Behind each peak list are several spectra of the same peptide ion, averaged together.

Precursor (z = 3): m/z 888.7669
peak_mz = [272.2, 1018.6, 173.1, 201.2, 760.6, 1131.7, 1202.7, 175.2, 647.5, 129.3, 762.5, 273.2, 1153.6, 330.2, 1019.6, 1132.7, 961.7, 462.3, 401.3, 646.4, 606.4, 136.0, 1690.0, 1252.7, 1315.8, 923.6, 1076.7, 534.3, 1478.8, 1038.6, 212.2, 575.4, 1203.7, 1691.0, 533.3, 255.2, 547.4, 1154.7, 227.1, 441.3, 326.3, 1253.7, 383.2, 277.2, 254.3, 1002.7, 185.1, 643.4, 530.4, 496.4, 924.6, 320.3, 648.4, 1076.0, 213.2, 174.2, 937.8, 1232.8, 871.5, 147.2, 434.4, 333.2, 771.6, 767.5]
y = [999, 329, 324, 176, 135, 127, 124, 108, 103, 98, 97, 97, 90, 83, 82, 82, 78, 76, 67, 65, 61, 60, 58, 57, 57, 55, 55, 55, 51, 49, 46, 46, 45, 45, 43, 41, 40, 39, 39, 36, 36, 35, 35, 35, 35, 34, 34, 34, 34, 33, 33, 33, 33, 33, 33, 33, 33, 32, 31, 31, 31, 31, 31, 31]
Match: TVEALM[Oxidation]EGKPNPEVDN[Deamidated]YLLFDPR, 0.99
Monoisotopic mass: 2663.2789 Da
Residues the ladder does not order: T1-V2, L5-M6, E7-K9, P10-N11, P12-E13, F20-D21
Annotated peaks: 173.1 -> a2+, 175.2 -> y1+, 201.2 -> b2+, 254.3 -> y2-H2O+, 255.2 -> y2-NH3+, 272.2 -> y2+, 330.2 -> b3+, 383.2 -> b4-H2O+, 401.3 -> b4+, 462.3 -> y7++, 496.4 -> b5-H2O+, 534.3 -> y4+, 643.4 -> b6-H2O+, 647.5 -> y5+, 648.4 -> y5+ isotope, 760.6 -> y6+, 762.5 -> a7+, 871.5 -> b16++, 923.6 -> y7+, 924.6 -> y7+ isotope, 1002.7 -> y17++, 1038.6 -> y8+, 1153.6 -> y9+, 1154.7 -> y9+ isotope, 1232.8 -> y21++, 1252.7 -> y10+, 1253.7 -> y10+ isotope, 1478.8 -> y12+, 1690.0 -> y14+, 1691.0 -> y14+ isotope

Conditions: This sample is of Zea mays origin. Fragmentation method: HCD. Fragments were measured at unit resolution, so match them within 0.5 m/z.